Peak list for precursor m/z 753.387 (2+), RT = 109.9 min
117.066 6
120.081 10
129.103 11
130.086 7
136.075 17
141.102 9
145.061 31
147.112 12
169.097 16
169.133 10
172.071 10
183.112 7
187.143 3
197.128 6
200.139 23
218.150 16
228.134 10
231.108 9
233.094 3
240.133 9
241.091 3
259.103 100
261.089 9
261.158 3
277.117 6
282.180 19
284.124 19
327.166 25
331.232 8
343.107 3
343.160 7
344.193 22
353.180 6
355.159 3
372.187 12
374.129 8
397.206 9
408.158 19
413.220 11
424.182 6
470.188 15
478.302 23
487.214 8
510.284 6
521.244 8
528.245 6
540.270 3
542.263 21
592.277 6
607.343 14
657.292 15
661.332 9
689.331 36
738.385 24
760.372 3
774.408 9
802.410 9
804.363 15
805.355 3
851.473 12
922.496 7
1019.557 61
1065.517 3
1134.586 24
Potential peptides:
1. SGNIDPAIMEFIAK, 99%
PTMs: none
Molecular formula: C67H108N16O21S
Monoisotopic mass: 1504.7596 Da
Explained intensity: 78%
Backbone bonds with an ion: 11 of 13
Identified fragments:
117.066 6 a2
120.081 10 imm. F
129.103 11 y1-H2O
130.086 7 y1-NH3
136.075 17 ?
141.102 9 internal-PA-CO
145.061 31 b2
147.112 12 y1
169.097 16 internal-PA
169.133 10 ?
172.071 10 internal-GN
183.112 7 ?
187.143 3 ?
197.128 6 ?
200.139 23 y2-H2O
218.150 16 y2
228.134 10 internal-NI
231.108 9 a3
233.094 3 internal-ME-CO
240.133 9 ?
241.091 3 b3-H2O
259.103 100 b3
261.089 9 internal-ME
261.158 3 internal-FI
277.117 6 internal-EF
282.180 19 internal-PAI
284.124 19 internal-DPA
327.166 25 ?
331.232 8 y3
343.107 3 ?
343.160 7 internal-NID
344.193 22 a4
353.180 6 ?
355.159 3 b4-NH3
372.187 12 b4
374.129 8 ?
397.206 9 internal-IDPA
408.158 19 internal-MEF
413.220 11 internal-PAIM
424.182 6 ?
470.188 15 b5-NH3
478.302 23 y4
487.214 8 b5
510.284 6 y9++
521.244 8 internal-IMEF
528.245 6 ?
540.270 3 ?
542.263 21 internal-PAIME
592.277 6 ?
607.343 14 y5
657.292 15 ?
661.332 9 ?
689.331 36 internal-PAIMEF
738.385 24 y6
760.372 3 ?
774.408 9 ?
802.410 9 ?
804.363 15 ?
805.355 3 ?
851.473 12 y7
922.496 7 ?
1019.557 61 y9
1065.517 3 ?
1134.586 24 y10

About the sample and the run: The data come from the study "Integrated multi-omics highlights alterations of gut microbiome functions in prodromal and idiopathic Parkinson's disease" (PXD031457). Conditions of this sample: organism: human gut metagenome; material: feces. The proteins had been digested by trypsin. Note that the instrument was Q Exactive HF.